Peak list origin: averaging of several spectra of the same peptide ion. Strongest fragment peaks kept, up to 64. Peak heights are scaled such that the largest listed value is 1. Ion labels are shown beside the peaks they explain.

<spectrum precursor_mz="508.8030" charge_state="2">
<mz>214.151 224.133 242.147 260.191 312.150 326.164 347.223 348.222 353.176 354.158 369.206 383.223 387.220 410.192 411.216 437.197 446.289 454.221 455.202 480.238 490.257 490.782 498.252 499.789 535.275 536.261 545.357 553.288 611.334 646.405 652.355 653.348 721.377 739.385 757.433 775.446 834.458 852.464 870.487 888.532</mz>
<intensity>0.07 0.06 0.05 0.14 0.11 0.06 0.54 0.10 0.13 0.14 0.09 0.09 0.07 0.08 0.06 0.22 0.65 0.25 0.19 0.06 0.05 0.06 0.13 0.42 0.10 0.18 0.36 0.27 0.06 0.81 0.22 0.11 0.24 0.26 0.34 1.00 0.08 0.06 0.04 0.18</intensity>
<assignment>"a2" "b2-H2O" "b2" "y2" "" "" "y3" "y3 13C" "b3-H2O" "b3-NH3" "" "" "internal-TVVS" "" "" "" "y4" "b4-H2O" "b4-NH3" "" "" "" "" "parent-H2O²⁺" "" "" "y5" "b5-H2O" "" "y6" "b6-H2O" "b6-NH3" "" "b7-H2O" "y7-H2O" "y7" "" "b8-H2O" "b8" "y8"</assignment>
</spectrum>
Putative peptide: QLETVVSLK (confidence 0.99)
PTMs: none; Calculated monoisotopic mass: 1015.5914 Da; Bond coverage: 8 of 8

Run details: Organism(s): Zea mays. Fragmentation used: CID.